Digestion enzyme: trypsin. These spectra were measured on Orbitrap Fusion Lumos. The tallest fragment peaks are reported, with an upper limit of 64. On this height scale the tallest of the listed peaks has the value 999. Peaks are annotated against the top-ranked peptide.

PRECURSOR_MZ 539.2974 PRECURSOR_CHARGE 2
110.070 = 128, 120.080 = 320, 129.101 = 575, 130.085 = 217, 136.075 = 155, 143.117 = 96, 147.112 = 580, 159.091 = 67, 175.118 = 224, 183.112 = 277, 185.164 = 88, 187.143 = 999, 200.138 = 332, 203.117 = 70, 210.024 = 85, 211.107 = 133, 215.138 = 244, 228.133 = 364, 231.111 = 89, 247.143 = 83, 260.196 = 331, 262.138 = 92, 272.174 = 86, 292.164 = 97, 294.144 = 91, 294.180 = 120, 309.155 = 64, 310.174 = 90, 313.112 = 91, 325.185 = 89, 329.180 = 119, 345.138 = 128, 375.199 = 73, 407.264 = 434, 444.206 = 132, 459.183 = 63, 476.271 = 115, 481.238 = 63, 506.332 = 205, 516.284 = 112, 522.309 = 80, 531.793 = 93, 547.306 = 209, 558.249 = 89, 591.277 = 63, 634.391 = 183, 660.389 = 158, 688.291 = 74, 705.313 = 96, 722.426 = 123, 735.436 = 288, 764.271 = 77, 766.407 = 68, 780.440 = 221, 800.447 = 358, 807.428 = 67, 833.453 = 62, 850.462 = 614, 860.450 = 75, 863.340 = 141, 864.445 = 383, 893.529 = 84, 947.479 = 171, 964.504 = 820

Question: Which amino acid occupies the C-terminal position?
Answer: Lysine, K.

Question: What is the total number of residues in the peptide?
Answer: 9 residues in total.

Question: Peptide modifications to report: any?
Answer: No, none to report.

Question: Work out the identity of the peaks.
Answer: 147.112 [y1 +K], 260.196 [y2 +L], 407.264 [y3 +F], 506.332 [y4 +V], 634.391 [y5 +Q], 735.436 [y6 +T], 850.462 [y7 +D], 964.504 [y8 +N], 228.133 [b2 +IN], 444.206 [b4 +DT], 129.101 [y1-H2O], 130.085 [y1-NH3], 947.479 [y8-NH3], 211.107 [b2-NH3], 200.138 [a2], 247.143 [int(VF)], 329.180 [int(TQV)], 345.138 [int(DTQ)], 375.199 [int(QVF)], 459.183 [int(NDTQ)], 120.080 [F immonium]

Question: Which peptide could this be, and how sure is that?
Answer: INDTQVFLK
Confidence in the match: confident, 99%
Probable second peptide in the scan: TLGM(ox)IASEIK (2+, m/z 539.79): 215.138 [b2], 476.271 [y4], 547.306 [y5], 660.389 [y6], 807.428 [y7], 864.445 [y8]